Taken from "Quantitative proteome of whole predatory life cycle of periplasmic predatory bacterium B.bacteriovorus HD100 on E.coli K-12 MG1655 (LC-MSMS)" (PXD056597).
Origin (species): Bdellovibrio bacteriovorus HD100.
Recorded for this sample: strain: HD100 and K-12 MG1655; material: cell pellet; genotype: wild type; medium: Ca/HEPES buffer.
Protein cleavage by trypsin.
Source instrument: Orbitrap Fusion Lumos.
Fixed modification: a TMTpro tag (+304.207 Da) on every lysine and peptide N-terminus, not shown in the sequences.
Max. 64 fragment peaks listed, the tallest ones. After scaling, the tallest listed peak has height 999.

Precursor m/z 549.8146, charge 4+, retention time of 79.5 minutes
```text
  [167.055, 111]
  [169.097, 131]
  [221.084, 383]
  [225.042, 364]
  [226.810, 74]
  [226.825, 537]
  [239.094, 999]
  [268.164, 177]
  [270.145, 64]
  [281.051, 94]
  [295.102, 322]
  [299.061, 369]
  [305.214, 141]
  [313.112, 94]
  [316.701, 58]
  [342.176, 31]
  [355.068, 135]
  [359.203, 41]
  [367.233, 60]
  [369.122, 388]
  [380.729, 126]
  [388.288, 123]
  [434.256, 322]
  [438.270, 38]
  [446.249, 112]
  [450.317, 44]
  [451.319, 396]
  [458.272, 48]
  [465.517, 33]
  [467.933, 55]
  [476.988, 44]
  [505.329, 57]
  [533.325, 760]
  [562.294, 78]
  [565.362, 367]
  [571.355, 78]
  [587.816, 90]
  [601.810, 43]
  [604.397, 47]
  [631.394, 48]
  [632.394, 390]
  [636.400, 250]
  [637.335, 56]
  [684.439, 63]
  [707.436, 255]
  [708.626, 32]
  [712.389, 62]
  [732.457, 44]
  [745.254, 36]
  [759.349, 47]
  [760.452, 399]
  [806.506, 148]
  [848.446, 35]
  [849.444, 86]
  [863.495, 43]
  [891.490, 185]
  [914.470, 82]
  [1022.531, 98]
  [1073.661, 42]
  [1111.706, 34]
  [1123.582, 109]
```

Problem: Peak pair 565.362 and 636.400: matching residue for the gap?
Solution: Measured gap 71.038 versus residue mass 71.037: a match to alanine (A).

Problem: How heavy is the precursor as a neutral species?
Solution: From (m/z − 1.00728) × 4 we get 2195.229 Da.

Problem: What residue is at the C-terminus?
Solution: K = lysine.

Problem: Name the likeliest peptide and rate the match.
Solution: EVVQMMTPAVVAANK
Match confidence: very high

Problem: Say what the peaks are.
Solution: 268.164 -> internal PAV, 270.145 -> internal TPA, 305.214 -> cleaved tag, 367.233 -> internal PAVV, 434.256 -> b1+, 438.270 -> internal PAVVA, 451.319 -> y1+, 505.329 -> a2+, 533.325 -> b2+, 565.362 -> y2+, 604.397 -> a3+, 632.394 -> b3+, 636.400 -> y3+, 707.436 -> y4+, 732.457 -> a4+, 760.452 -> b4+, 806.506 -> y5+, 863.495 -> a5+, 891.490 -> b5+, 1022.531 -> b6+, 1073.661 -> y8+, 1123.582 -> b7+

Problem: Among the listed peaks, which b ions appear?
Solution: b1, b2, b3, b4, b5, b6 and b7.

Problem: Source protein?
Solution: Electron transfer flavoprotein subunit beta (etfB, Q6MRQ2), residues 166 to 180.